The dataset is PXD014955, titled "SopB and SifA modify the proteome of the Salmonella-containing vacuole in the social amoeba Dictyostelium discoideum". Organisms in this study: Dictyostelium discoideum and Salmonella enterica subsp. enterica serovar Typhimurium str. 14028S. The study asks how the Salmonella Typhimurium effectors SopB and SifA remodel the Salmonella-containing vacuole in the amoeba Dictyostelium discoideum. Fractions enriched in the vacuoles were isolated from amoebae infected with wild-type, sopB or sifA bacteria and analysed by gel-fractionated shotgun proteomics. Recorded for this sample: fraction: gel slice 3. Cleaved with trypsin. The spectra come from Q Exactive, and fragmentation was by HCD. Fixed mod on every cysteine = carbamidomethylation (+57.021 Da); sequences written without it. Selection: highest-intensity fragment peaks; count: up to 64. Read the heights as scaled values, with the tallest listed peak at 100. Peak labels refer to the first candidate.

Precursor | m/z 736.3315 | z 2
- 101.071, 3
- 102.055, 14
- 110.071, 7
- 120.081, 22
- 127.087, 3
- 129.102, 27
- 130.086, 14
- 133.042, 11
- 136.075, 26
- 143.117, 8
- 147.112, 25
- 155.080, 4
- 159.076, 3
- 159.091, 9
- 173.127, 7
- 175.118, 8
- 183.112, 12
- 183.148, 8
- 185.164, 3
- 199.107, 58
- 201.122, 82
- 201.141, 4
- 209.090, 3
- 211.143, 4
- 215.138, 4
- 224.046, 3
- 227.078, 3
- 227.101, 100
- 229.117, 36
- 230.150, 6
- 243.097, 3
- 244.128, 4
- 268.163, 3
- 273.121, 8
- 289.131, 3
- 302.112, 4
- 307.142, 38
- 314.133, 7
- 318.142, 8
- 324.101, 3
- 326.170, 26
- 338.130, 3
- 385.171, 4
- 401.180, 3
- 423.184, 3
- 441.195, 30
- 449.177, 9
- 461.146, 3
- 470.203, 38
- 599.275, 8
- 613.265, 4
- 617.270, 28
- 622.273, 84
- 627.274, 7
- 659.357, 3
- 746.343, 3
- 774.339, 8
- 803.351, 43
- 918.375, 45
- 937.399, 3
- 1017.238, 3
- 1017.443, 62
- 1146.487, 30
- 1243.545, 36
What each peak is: 227.10 int(EP), 622.27 y9++, 201.12 a2, 1017.44 y7, 199.11 int(EP-CO), 918.38 y6, 803.35 y5, 307.14 y2, 470.20 y3, 1243.55 y9, 229.12 b2, 441.20 int(PEVD), 1146.49 y8, 617.27 y4, 129.10 y1-H2O, 326.17 b3, 136.08 imm. Y, 147.11 y1, 120.08 imm. F, 102.06 imm. E, 130.09 y1-NH3, 133.04 imm. C(cam), 449.18 int(DWF), 159.09 imm. W, 774.34 int(PEVDWF), 627.27 int(PEVDW), 613.27 y9-H2O++, 302.11 int(DW), 324.10 int(YC), 401.18 int(VDW), 289.13 y2-H2O, 209.09 int(EP-H2O)
Likeliest peptide: VEPEVDWFYCK - firm, 99%
Modified residues: only the fixed ones; Molecular formula: C69H94N14O20S; Matched intensity: 86%; Backbone bonds with an ion: 9 of 10; Taxon: Dictyostelium discoideum